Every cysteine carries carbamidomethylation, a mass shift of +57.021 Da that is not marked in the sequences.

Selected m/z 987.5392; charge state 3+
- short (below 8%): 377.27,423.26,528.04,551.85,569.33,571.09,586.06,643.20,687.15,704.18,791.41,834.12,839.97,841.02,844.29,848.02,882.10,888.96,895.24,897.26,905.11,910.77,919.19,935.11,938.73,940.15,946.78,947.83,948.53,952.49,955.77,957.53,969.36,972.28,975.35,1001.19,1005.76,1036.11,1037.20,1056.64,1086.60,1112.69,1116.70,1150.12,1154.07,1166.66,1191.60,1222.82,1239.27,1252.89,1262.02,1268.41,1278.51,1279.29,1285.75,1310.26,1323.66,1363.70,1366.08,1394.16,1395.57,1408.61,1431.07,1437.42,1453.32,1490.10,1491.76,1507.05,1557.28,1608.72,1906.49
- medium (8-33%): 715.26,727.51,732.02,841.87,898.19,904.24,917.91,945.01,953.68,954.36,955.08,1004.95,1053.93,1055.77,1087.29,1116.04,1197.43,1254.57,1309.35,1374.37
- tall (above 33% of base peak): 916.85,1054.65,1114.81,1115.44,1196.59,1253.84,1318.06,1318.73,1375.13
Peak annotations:
y7 or b6-NH3	715.26
y14++	727.51
y16++	841.87
y17++	898.19
b16++	904.24
y25+++	916.85
b17-H2O++	945.01
y18++	947.83
b8	952.49
b17++	954.36
y9	957.53
y19++	1004.95
y10	1054.65
y10 M+1	1055.77
y20++	1086.60
y21++	1115.44
b10	1166.66
y22++	1196.59
y23++	1253.84
y24-H2O++	1309.35
y24++	1318.06
y25++	1375.13
Peptide call: VLLENYGYDVIDLGKDVPIEEVVAVAK
Estimated confidence: secure
PTMs: none; Elemental formula: C136H218N30O43; Share of listed intensity explained: 51%; Backbone bonds with an ion: 14 of 26; Neutral mass: 2959.596 Da; Residues the ladder does not order: V1-L2, D12-L13, G14-D16, I19-K27

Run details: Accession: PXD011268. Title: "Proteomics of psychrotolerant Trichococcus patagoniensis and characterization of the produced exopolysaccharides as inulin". organism=Trichococcus patagoniensis. Sample conditions: strain: DSM 18806T; material: cells; treatment: growth at 30 °C; extract: French press lysate, in-gel tryptic digest; fraction: gel slice a. Proteins were cut into peptides with trypsin. Mass spectrometer LTQ Orbitrap, fragmentation CID. Fragment m/z values are accurate only to about 0.5.